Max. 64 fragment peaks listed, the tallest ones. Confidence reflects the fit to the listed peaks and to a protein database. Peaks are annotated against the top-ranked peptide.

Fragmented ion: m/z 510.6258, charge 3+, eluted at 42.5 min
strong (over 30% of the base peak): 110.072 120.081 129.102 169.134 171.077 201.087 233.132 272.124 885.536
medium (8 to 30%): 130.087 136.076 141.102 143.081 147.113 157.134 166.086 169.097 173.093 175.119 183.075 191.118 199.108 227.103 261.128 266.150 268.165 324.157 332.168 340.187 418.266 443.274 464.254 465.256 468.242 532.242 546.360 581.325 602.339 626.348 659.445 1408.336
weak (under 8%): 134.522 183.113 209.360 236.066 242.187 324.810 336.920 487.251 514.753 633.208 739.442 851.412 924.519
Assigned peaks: 147.113 y1, 418.266 y4, 546.360 y5, 659.445 y6, 885.536 y8, 443.274 y8++, 261.128 b2, 332.168 b3, 532.242 b5, 129.102 y1-H2O, 130.087 y1-NH3, 242.187 y2-H2O, 268.165 b3-CH4SO, 468.242 b5-CH4SO, 581.325 b6-CH4SO, 233.132 a2, 272.124 internal-AEA, 340.187 internal-IPE, 626.348 internal-PELKAS
Candidate peptides:
#1 M[Oxidation]IAEAIPELKASIK (near certain)
Modifications: oxidation on M1
Theoretical neutral mass: 1528.8535 Da
Precursor mass error: +1.4 ppm
Share of listed intensity explained: 42%
Bond coverage: 8 of 13
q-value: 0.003
Observed mass: 1528.856 Da
Order not shown by the fragments: M1-I2, E4-A5, P7-E8, A11-I13

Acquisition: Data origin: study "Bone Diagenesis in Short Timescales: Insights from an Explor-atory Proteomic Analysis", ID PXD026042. Biological source: Rattus rattus. Recorded for this sample: material: limb bone; extract: acid-insoluble guanidine hydrochloride extract. The protein sample was treated with trypsin for digestion. Measured on Q Exactive HF.